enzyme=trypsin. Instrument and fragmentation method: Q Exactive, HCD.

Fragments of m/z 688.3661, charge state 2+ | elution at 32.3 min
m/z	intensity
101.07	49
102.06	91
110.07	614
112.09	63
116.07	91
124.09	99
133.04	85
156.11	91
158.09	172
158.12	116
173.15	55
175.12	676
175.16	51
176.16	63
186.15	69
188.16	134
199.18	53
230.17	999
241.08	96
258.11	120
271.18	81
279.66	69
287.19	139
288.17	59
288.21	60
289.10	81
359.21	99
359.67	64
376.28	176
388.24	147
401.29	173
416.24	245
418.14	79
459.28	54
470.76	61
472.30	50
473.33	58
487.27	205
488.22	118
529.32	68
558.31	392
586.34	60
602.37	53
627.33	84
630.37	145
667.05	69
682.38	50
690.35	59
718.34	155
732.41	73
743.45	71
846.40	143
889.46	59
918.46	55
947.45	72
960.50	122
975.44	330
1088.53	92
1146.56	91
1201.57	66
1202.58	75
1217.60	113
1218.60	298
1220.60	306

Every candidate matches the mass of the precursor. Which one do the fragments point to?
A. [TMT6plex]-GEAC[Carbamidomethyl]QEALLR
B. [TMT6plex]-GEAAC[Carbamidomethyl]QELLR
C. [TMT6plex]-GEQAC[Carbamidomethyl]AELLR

B
Matched b and y ion counts: 10 for A, 13 for B and 9 for C.

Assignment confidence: 99%
Fragment annotation: 230.17: intact tag, 175.12: y1, 558.31: b4, 975.44: b7, 416.24: b2, 487.27: b3, 401.29: y3, 158.09: y1-NH3, 718.34: b5, 388.24: a2, 846.40: b6, 287.19: b1, 960.50: y8, 1088.53: b8, 102.06: E immonium, 133.04: C(cam) immonium, 271.18: y2-NH3, 418.14: int. C[Carbamidomethyl]QE, 947.45: a7, 112.09: R-NH3 immonium, 288.21: y2, 889.46: y7, 690.35: a5, 459.28: a3, 101.07: Q immonium